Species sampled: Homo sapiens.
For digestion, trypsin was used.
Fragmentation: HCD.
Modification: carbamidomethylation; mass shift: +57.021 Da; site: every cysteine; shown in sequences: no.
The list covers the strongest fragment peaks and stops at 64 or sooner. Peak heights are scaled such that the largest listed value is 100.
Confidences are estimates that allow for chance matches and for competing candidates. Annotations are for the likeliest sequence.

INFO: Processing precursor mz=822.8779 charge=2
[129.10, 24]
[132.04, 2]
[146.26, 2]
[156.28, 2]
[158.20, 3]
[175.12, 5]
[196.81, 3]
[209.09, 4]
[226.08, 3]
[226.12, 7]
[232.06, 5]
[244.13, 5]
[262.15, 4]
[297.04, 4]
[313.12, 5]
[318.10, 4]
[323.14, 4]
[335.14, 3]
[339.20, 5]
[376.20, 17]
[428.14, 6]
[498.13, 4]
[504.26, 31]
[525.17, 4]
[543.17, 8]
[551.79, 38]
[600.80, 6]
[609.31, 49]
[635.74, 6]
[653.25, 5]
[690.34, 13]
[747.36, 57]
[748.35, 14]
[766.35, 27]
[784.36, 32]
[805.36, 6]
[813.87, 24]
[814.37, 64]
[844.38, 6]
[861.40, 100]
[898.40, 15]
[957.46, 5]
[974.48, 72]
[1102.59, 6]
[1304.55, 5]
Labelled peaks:
y1 +R	175.12
y2 +S	262.15
y3 +N	376.20
y4 +Q	504.26
y5 +W	690.34
y6 +G	747.36
y7 +N	861.40
y8 +L	974.48
y9 +K	1102.59
y9²⁺	551.79
y10²⁺ +D	609.31
b2 +[Gln->pyro-Glu]-QN	226.08
b3 +S	313.12
b4 +D	428.14
b5 +D	543.17
b7 +KL	784.36
b8 +N	898.40
y7-NH3	844.38
y8-NH3	957.46
y10-NH3²⁺	600.80
b5-H2O	525.17
b6-H2O	653.25
b7-H2O	766.35
parent-H2O²⁺	813.87
parent-NH3²⁺	814.37
internal-DK	244.13
internal-SDD	318.10
Best match: [Gln->pyro-Glu]-QNSDDKLNGWQNSR (0.99)
Mods: cyclisation to pyroglutamate on the N-terminus; Theoretical neutral mass: 1643.7288 Da; Share of listed intensity explained: 86%; Protein match: Protein Smaug homolog 1 (SAMD4A, Q9UPU9); Neutral mass: 1643.741 Da